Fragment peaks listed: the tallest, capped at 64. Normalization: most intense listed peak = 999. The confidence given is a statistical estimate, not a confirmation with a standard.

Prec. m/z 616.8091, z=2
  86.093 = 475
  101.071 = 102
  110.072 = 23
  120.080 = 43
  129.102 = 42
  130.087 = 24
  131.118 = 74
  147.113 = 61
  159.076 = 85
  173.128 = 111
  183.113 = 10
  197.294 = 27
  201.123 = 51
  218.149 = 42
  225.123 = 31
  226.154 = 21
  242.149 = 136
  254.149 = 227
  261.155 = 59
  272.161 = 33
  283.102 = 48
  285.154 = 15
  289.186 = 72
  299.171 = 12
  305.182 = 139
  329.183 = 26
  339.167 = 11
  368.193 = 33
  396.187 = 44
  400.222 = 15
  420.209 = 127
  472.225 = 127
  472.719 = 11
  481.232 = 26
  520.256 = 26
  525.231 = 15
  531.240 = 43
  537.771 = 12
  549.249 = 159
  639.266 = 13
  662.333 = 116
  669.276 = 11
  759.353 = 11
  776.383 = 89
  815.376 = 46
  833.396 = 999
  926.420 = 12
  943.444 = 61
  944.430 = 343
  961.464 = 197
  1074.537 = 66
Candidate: ASLQGNLEDSAK [0.99]
Mods: none | Precursor mass error: -0.6 ppm | Explained intensity: 75% | Protein match: MEI5 protein (SMACR_08410, A0A8S8ZLR3) | Observed mass: 1231.604 Da | Residues whose order the peaks leave open: A1-S2
Peaks accounted for:
- y1, 147.113
- y2, 218.149
- y3, 305.182
- y4, 420.209
- y5, 549.249
- y6, 662.333
- y7, 776.383
- y8, 833.396
- y9, 961.464
- y9 2+, 481.232
- y10, 1074.537
- y10 2+, 537.771
- b2, 159.076
- b3, 272.161
- b4, 400.222
- y1-H2O, 129.102
- y1-NH3, 130.087
- y2-NH3, 201.123
- y5-H2O, 531.240
- y7-NH3, 759.353
- y8-H2O, 815.376
- y9-H2O, 943.444
- y9-NH3, 944.430
- y9-H2O 2+, 472.225
- y9-NH3 2+, 472.719
- b3-H2O, 254.149
- internal LQ, 242.149
- internal GNL, 285.154
- internal LQG, 299.171
- internal SLQ, 329.183
- Q immonium, 101.071

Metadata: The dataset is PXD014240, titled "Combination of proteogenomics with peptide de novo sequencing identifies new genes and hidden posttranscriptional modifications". Origin (species): Sordaria macrospora. Sample conditions: strain: R19027 (wild type); genotype: wild type; genome: PRJNA391581; material: mycelium; time: 7 days; medium: BMM liquid medium; method: trypsin digestion, pH 8. Proteolytic enzyme: trypsin.